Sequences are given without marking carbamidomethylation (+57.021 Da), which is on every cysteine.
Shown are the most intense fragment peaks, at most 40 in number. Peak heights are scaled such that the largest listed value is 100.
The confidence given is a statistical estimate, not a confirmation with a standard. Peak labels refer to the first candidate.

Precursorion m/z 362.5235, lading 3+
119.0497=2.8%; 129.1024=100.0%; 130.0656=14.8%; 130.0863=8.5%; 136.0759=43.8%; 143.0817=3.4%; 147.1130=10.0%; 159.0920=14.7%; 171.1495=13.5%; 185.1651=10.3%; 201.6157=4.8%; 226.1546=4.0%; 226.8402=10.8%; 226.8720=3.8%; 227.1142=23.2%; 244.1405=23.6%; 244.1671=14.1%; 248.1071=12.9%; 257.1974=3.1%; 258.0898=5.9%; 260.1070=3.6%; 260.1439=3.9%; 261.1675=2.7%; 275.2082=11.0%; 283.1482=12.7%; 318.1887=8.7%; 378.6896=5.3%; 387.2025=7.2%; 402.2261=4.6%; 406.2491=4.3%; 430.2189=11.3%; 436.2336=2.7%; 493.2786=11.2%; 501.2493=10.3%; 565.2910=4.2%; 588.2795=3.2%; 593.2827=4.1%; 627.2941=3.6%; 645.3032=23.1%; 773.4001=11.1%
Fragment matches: y1-H2O (129.10), Y immonium (136.08), b2 (244.14), b2-NH3 (227.11), W immonium (159.09), b3 (430.22), y4 (493.28), y2 (275.21), y1 (147.11), y1-NH3 (130.09), a3 (402.23), y3 (406.25), a4 (565.29), b4 (593.28), y2-H2O (257.20)
Proposed sequence: SRWYSMKK
Reliability: firm
Other possibilities: none
Matched intensity: 58%; Bonds covered: 6 of 7; Species: Equus caballus; Precursor neutral mass: 1084.549 Da

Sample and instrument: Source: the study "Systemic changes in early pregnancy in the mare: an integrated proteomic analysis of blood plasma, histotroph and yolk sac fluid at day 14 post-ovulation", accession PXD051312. Sample organism: Equus caballus. Plasma lysed in Na2CO3 with inhibitors, sonicated, urea/thiourea denatured, reduced (DTT), alkylated (iodoacetamide), Lys-C/trypsin digested, lipids precipitated with formic acid, desalted; processed in batches of 12; LC-MS/MS on Orbitrap (Exactive Plus / Exploris 480). Proteins were digested with trypsin. How were the ions fragmented? By HCD.